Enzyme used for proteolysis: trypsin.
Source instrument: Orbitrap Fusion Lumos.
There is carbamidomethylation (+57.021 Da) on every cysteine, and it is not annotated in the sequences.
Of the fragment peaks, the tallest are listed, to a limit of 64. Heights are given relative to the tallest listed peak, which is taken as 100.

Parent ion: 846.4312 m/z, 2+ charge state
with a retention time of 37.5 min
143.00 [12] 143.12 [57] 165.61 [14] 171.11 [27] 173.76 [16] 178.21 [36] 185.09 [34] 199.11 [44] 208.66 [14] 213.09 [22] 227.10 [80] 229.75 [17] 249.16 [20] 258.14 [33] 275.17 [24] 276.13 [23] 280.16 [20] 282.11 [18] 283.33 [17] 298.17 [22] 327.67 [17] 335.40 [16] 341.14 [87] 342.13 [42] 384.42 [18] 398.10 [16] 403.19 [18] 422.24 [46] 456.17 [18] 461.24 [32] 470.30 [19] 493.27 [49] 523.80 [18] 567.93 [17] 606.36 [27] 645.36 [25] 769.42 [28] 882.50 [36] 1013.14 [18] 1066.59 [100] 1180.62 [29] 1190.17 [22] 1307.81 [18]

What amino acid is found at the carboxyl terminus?
That is lysine (K).

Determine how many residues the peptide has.
Number of residues: 15.

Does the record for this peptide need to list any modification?
None to report.

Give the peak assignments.
275.17: y2, 422.24: y3, 493.27: y4, 606.36: y5, 769.42: y6, 882.50: y7, 1066.59: y9, 1180.62: y10, 171.11: b2, 143.12: a2, 258.14: a3, 280.16: internal PSL-H2O, 298.17: internal PSL, 341.14: internal PEN, 342.13: internal DPE, 456.17: internal DPEN, 461.24: internal PSLY, 645.36: internal PSLYIA

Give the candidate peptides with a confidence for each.
AVDPENPSLYIAFQK [0.99]